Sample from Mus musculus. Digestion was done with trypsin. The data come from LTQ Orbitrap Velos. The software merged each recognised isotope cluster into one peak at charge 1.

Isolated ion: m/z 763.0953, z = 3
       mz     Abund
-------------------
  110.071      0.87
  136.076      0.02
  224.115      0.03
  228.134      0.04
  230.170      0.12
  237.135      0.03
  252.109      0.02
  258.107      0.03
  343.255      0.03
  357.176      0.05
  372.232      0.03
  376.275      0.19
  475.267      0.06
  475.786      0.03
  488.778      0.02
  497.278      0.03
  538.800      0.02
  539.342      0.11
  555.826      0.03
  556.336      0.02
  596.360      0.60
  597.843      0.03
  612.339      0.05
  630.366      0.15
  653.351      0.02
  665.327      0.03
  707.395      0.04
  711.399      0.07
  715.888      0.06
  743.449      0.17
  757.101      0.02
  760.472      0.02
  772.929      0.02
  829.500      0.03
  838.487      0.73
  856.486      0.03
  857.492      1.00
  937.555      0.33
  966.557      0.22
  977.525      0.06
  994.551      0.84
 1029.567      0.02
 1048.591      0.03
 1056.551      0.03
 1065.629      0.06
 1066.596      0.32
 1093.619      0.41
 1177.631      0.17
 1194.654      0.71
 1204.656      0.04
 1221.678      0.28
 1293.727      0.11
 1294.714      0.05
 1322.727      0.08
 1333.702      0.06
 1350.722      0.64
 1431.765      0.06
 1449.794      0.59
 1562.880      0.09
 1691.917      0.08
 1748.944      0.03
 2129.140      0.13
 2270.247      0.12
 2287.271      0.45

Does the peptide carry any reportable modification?
Yes. On the peptide: a TMT 6/10/11-plex tag on the N-terminus and a TMT 6/10/11-plex tag on K16.

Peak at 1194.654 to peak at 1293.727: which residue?
The peaks are 99.073 apart, matching valine (V) with residue mass 99.068.

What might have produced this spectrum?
{"[TMT6plex]-LASELNHVQEVLEGYK[TMT6plex]": "99%"}

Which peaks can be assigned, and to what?
376.28 y1+; 539.34 y2+; 596.36 y3+; 838.49 y5+; 937.56 y6+; 1066.60 y7+; 1194.65 y8+; 1293.73 y9+; 343.26 b1+; 630.37 b4+; 743.45 b5+; 857.49 b6+; 994.55 b7+; 1093.62 b8+; 1221.68 b9+; 1350.72 b10+; 1449.79 b11+; 1562.88 b12+; 1691.92 b13+; 1748.94 b14+; 707.40 y4-H2O+; 1048.59 y7-H2O+; 1177.63 y8-NH3+; 977.53 b7-NH3+; 488.78 b7-H2O++; 538.80 b8-NH3++; 1204.66 b9-NH3+; 1333.70 b10-NH3+; 829.50 a6+; 966.56 a7+; 1065.63 a8+; 1322.73 a10+; 2287.27 precursor+; 224.12 internal-NH-CO; 228.13 internal-LN; 237.14 internal-HV; 252.11 internal-NH; 258.11 internal-QE; 357.18 internal-ELN; 110.07 H immonium; 136.08 Y immonium; 230.17 cleaved tag

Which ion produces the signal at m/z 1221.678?
m/z 1221.678 = b9+; the first 9 residues (LASELNHVQ), charge 1+.